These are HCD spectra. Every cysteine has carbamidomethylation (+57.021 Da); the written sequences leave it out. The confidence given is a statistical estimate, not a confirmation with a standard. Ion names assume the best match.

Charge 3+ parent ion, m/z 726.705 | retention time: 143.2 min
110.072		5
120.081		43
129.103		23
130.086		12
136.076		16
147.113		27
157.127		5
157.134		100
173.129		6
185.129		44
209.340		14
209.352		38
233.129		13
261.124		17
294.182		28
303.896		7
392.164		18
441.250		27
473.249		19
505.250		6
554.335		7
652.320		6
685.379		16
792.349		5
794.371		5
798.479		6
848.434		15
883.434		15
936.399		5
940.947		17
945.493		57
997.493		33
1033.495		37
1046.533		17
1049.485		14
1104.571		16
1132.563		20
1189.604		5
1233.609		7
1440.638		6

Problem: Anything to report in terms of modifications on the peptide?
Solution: No, there is none to report.

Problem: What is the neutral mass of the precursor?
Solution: 2177.093 Da = 3 × (m/z − 1.00728).

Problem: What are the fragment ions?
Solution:
ion	m/z
y1 +K	147.113
y2 +F	294.182
y3 +F	441.250
y4 +I	554.335
y5 +M	685.379
y6 +Y	848.434
y7 +P	945.493
y7 2+	473.249
y8 +T	1046.533
y14 2+	883.434
y15 2+ +D	940.947
y16 2+ +L	997.493
b2 +AL	185.129
b9	1033.495
b10 +V	1132.563
b11 +T	1233.609
y1-H2O	129.103
y1-NH3	130.086
a2	157.134
a10	1104.571
int(PY-CO)	233.129
int(PY)	261.124
int(PYM)	392.164
int(PYMI)	505.250
int(PYMIF)	652.320
immonium F	120.081
immonium Y	136.076

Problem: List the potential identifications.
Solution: ALLDYREDGVTPYMIFFK (prob. 0.99)